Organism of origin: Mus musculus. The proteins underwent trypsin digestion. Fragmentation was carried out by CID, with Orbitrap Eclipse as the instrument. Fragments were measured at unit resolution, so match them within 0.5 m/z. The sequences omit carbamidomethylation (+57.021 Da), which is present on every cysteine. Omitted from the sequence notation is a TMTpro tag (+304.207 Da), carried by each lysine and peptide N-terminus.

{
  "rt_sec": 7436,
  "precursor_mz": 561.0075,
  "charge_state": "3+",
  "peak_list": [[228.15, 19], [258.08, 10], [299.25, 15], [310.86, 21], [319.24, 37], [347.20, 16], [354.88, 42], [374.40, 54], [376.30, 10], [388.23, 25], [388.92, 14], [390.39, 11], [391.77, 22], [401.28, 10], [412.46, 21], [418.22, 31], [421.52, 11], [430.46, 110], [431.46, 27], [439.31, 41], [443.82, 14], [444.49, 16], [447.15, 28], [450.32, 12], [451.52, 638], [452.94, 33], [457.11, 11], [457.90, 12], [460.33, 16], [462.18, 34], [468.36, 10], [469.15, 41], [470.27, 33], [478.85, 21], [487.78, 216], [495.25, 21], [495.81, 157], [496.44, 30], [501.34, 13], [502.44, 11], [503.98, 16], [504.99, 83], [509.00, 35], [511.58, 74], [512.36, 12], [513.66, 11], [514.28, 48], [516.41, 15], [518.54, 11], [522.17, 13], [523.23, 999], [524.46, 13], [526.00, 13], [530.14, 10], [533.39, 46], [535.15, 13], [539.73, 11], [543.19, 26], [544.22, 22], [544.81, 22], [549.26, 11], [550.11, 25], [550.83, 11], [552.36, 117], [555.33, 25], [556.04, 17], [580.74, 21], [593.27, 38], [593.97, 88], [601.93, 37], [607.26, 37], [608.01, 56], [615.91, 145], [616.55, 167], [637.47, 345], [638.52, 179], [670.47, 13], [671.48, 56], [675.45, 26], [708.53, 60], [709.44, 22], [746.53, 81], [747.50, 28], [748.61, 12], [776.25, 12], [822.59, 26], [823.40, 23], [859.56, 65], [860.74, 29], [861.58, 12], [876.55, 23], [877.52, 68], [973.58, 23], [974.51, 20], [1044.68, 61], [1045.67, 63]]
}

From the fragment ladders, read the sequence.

Precursor m/z 561.0075 at 3+ works out to 1680.001 Da neutral mass.

y-ion series, C-terminus onward, starting at 19.018 (water plus a proton):
y1 451.52: +432.50 = K(+304.21)
y2 637.47: +185.95 = W
y3 708.53: +71.06 = A
y4 822.59: +114.06 = N
The gap from the last y ion to the whole peptide (MH+) is 858.42, which corresponds to a gap that this step does not resolve

Beginning at a proton (1.007), read the b ions from the N-terminus:
b? 675.45: +674.44 = a gap that this step does not resolve
b? 746.53: +71.08 = A
b? 859.56: +113.03 = L/I
b? 973.58: +114.02 = N
b? 1044.68: +71.10 = A
Between the last b ion and the whole peptide (MH+ - H2O): 618.32 = perhaps K(+304.21) + W (order unknown)

Combined: <674.44>ALNAWK. These steps give only the mass of each gap. Any L could be I.

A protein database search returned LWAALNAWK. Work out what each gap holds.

674.44: (tmtpro)-LWA, 674.408 by calculation
The whole peptide comes to 1680.001 Da, against 1680.001 measured.

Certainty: almost certain
Peak identities:
430.46 b5²⁺
451.52 y1
487.78 b6²⁺
523.23 b7²⁺
615.91 b8²⁺
637.47 y2
638.52 y2+i
675.45 b3
708.53 y3
709.44 y3+i
746.53 b4
747.50 b4+i
822.59 y4
859.56 b5
860.74 b5+i
973.58 b6
1044.68 b7